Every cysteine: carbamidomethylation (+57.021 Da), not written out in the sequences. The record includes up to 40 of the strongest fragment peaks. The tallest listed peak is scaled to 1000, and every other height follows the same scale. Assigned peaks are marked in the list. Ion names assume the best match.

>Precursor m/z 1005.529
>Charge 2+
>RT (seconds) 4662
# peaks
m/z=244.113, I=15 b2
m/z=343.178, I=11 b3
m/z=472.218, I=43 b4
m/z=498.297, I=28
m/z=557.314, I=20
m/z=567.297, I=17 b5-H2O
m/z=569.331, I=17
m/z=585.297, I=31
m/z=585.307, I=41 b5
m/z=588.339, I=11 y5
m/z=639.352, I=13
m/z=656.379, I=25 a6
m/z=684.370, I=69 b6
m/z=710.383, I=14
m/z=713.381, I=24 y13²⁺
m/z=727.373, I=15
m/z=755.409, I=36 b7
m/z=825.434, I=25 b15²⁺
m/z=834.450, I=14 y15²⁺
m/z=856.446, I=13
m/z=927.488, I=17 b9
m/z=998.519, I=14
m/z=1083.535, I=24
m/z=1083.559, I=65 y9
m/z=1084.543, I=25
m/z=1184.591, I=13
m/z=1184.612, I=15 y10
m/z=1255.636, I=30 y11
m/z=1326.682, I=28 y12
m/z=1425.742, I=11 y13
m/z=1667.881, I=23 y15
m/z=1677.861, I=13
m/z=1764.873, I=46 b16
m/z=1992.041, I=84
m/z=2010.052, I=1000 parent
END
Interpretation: WGVELVAATPFNHQVDVK, 0.99
PTMs: none; Formula: C93H140N24O26; Bond coverage: 11 of 17; Residues the ladder does not order: W1-G2, P10-H13, Q14-V15, V17-K18

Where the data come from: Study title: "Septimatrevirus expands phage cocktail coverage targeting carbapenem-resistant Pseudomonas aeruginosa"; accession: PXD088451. enzyme=trypsin. Mass spectrometer: timsTOF HT.